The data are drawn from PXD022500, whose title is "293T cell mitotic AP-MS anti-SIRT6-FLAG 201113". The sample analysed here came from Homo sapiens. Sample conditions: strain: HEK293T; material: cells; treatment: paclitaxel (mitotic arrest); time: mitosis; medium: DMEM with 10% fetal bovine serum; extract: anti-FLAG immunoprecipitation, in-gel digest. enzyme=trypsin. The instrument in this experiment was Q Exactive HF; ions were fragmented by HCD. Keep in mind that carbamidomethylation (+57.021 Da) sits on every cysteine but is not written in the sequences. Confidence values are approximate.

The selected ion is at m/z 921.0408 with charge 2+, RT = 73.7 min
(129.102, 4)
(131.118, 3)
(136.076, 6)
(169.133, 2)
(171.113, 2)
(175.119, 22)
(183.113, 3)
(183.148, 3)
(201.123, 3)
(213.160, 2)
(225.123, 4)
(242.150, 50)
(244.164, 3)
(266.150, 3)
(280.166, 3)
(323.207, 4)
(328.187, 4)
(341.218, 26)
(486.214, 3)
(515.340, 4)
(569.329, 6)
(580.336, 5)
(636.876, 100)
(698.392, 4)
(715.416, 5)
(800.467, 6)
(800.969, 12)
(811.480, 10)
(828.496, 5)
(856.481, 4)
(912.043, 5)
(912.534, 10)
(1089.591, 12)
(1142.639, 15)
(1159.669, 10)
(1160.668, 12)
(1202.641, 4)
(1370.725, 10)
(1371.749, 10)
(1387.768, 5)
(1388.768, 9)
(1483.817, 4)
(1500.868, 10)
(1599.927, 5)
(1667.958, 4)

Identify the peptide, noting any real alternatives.
IQVIDISMILAEAIRR
Probability: 0.99

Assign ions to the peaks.
y1 175.119
y4 515.340
y6 715.416
y7 828.496
y10 1159.669
y10 2+ 580.336
y11 2+ 636.876
y12 1387.768
y13 1500.868
y14 1599.927
y14 2+ 800.467
b2 242.150
b3 341.218
b5 569.329
y6-NH3 698.392
y7-NH3 811.480
y10-NH3 1142.639
y12-NH3 1370.725
y13-NH3 1483.817
b2-NH3 225.123
b3-H2O 323.207
precursor-H2O 2+ 912.043
precursor-NH3 2+ 912.534
internal IS-H2O 183.113
internal IS 201.123
internal VI 213.160
internal VID 328.187
y10 isotope 1160.668

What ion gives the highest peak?
m/z 636.876 is due to y11 2+, that is, the last 11 residues (ISMILAEAIRR), charge 2+.

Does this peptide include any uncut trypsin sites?
Total missed: 1 (after R15).